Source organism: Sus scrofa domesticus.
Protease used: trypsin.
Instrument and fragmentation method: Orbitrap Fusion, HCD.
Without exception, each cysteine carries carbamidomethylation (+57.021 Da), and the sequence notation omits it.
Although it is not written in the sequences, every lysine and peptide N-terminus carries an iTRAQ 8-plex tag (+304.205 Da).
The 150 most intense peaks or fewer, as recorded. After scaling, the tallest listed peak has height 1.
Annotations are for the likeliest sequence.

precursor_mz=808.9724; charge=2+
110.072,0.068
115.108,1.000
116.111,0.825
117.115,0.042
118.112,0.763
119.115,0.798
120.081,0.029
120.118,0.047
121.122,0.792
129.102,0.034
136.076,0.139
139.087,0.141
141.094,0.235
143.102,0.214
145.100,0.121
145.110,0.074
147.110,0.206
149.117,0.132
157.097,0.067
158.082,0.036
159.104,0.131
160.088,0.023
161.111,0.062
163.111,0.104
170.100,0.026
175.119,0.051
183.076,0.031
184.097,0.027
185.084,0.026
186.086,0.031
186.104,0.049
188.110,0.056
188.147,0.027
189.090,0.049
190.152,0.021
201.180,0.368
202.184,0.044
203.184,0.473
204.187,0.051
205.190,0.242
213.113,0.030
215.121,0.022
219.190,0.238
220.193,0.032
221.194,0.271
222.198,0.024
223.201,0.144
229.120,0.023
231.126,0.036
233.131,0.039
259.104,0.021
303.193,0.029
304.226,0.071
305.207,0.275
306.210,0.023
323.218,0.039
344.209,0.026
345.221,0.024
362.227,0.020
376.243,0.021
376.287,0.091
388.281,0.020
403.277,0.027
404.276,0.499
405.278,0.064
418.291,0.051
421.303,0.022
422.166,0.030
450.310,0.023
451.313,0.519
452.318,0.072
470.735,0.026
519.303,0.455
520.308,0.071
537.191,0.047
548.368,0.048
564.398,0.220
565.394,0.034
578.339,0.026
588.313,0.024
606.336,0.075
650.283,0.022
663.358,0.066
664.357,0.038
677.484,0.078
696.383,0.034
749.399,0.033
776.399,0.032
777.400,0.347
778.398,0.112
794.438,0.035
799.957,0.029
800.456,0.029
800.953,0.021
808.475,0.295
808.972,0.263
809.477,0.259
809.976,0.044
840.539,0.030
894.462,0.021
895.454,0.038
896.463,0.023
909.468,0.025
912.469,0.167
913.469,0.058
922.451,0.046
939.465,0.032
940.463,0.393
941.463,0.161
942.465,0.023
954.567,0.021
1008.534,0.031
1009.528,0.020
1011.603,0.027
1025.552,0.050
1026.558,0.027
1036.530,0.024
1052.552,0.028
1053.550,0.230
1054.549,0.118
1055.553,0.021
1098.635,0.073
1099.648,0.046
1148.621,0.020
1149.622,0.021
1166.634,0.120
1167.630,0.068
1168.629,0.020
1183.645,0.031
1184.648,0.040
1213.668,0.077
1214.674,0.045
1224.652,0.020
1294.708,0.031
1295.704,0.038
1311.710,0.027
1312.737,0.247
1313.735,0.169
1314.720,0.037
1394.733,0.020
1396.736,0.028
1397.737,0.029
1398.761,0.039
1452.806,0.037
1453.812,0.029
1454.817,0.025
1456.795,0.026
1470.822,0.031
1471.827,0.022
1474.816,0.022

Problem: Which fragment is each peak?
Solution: y1 +K 451.313 | y2 +L 564.398 | y3 +I 677.484 | y4 +Y 840.539 | y6 +GN 1011.603 | y7 +S 1098.635 | y8 +D 1213.668 | b1 +V 404.276 | b2 +D 519.303 | b3 +S 606.336 | b4 +G 663.358 | b5 +N 777.400 | b6 +Y 940.463 | b7 +I 1053.550 | b8 +L 1166.634 | b6-H2O 922.451 | b7-NH3 1036.530 | b8-H2O 1148.621 | b8-NH3 1149.622 | a1 376.287 | a3 578.339 | a5 749.399 | a6 912.469 | a7 1025.552 | prec-H2O²⁺ 799.957 | prec²⁺ 808.972 | int(SGN) 259.104 | int(SGNY) 422.166 | imm Y 136.076 | reporter 115.108 | reporter 116.111 | reporter 117.115 | reporter 118.112 | reporter 119.115 | reporter 120.118 | reporter 121.122 | b1 13C 405.278 | y1 13C 452.318 | b2 13C 520.308 | b4 13C 664.357 | b5 13C 778.398 | prec-H2O²⁺ 13C 800.456 | prec-H2O²⁺ 13C2 800.953 | prec²⁺ 13C 809.477 | prec²⁺ 13C2 809.976 | a6 13C 913.469 | b6 13C 941.463 | b6 13C2 942.465 | a7 13C 1026.558 | b7 13C 1054.549 | b7 13C2 1055.553 | y7 13C 1099.648 | b8 13C 1167.630 | b8 13C2 1168.629 | y8 13C 1214.674

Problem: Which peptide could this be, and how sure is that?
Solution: VDSGNYILK
Reliability: very strong, 99%
Other candidates: none in contention

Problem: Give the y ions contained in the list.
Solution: y1, y2, y3, y4, y6, y7 and y8.

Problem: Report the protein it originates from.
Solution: Titin (A0A480SN35), residues 17384 to 17392; it is shared, with other genes numbering 19.